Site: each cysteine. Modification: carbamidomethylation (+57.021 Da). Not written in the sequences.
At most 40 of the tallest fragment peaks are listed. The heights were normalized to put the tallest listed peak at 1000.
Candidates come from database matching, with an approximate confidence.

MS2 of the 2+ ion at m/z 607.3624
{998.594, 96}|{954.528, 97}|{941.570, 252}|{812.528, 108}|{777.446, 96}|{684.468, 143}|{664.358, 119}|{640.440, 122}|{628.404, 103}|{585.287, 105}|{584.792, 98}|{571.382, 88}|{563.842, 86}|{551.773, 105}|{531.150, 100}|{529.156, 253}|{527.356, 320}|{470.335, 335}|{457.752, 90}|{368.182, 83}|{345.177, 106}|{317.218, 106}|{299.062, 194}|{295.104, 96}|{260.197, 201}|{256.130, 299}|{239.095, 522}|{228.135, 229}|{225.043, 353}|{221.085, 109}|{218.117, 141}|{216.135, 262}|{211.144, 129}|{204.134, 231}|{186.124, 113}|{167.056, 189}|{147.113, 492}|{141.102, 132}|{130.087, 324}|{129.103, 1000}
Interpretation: no peptide assigned
Measured neutral mass: 1212.710 Da

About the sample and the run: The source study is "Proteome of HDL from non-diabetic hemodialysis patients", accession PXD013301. Species sampled: Homo sapiens. Sample details: material: HDL from plasma; clinical group: healthy control (potential kidney donor). Protease: trypsin. The experiment used Q Exactive as its mass spectrometer.